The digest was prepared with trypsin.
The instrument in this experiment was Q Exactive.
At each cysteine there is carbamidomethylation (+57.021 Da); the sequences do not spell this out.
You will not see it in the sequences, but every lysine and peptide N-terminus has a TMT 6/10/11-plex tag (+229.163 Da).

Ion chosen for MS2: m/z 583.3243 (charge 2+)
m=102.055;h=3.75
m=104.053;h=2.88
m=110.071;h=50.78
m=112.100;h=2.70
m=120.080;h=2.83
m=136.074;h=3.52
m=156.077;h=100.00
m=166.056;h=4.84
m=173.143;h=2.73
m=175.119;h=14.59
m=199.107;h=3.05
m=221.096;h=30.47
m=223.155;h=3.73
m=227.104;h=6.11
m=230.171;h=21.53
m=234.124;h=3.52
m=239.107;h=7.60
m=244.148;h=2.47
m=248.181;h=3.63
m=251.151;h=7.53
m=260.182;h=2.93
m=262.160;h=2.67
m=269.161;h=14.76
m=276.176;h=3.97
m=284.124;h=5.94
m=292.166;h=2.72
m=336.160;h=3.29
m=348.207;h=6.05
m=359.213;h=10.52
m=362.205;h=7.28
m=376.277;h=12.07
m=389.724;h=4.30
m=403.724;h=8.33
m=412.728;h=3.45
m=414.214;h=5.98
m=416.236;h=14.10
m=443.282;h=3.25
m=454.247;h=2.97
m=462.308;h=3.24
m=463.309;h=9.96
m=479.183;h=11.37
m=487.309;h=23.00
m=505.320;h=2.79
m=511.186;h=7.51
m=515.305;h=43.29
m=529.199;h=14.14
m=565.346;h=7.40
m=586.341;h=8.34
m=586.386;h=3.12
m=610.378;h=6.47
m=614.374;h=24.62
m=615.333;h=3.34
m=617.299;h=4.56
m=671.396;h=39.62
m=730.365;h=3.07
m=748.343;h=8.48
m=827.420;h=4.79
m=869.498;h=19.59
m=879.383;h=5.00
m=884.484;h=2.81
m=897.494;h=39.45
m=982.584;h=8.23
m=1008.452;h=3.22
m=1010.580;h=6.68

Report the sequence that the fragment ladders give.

Converting the precursor at m/z 583.3243 (2+) to neutral mass gives 1164.634 Da.

In the b series, reading runs from the N-terminus and begins at a proton (1.007):
b1 359.213: +358.206 = E with the terminal +229.16
b2 416.236: +57.023 = G
b3 515.305: +99.069 = V
b4 614.374: +99.069 = V
b5 671.396: +57.022 = G
b7 897.494: +226.098 = a mass that would fit E + P
b8 1010.580: +113.086 = L/I
How far from the last b ion to MH+ minus water? 137.05 = H

Combined: EGVVG[226.098 Da]LH. These steps give only the mass of each gap. L stands for leucine or isoleucine, which have the same mass.

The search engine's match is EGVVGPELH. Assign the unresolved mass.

- PE: calculated 226.095, observed 226.098
Whole peptide: calculated 1164.634 Da, measured 1164.634.

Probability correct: 99%
Labelled peaks: {"imm E": 102.055, "imm H": 110.071, "y1": 156.077, "int(PE-CO)": 199.107, "int(PE)": 227.104, "tag ion": 230.171, "y2-H2O": 251.151, "y2": 269.161, "int(GPE)": 284.124, "b1": 359.213, "b2": 416.236, "a3": 487.309, "b3": 515.305, "b4": 614.374, "b5": 671.396, "a7": 869.498, "b7": 897.494, "a8": 982.584, "b8": 1010.580}